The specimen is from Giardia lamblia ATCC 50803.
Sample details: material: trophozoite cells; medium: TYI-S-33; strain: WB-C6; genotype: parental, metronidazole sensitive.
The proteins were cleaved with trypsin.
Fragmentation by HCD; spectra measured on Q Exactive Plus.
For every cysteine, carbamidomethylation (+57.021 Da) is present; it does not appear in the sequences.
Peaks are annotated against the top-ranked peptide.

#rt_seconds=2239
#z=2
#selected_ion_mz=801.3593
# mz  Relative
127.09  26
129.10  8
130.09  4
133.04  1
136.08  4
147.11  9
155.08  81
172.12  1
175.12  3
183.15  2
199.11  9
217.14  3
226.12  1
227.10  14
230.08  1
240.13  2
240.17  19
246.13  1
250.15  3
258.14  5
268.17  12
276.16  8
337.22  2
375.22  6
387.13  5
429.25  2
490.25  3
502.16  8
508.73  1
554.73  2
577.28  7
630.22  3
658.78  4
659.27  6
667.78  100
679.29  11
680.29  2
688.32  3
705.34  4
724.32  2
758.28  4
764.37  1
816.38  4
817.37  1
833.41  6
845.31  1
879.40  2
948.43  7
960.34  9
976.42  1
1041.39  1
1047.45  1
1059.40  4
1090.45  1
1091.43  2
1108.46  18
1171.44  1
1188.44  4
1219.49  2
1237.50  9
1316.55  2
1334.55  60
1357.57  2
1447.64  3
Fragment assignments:
- 147.11: y1 +K
- 276.16: y2 +E
- 375.22: y3 +V
- 490.25: y4 +D
- 577.28: y5 +S
- 705.34: y6 +Q
- 948.43: y8 +DQ
- 1108.46: y9 +C
- 554.73: y9 2+
- 1237.50: y10 +E
- 1334.55: y11 +P
- 667.78: y11 2+
- 1447.64: y12 +I
- 724.32: y12 2+
- 155.08: b2 +GP
- 268.17: b3 +I
- 129.10: y1-H2O
- 130.09: y1-NH3
- 258.14: y2-H2O
- 688.32: y6-NH3
- 1090.45: y9-H2O
- 1091.43: y9-NH3
- 1219.49: y10-H2O
- 1316.55: y11-H2O
- 658.78: y11-H2O 2+
- 659.27: y11-NH3 2+
- 250.15: b3-H2O
- 127.09: a2
- 240.17: a3
- 199.11: PE-CO internal
- 227.10: PE internal
- 387.13: PEC internal
- 502.16: PECD internal
- 630.22: PECDQ internal
- 758.28: PECDQQ internal
- 133.04: imm C(cam)
ID: GPIPECDQQSDVEK
Confidence: 99%
Monoisotopic mass: 1600.7039 Da; Precursor mass error: +0.1 ppm; Source protein: Rab GDP dissociation inhibitor (GL50803_0011495, A8BGT6); Observed mass: 1600.704 Da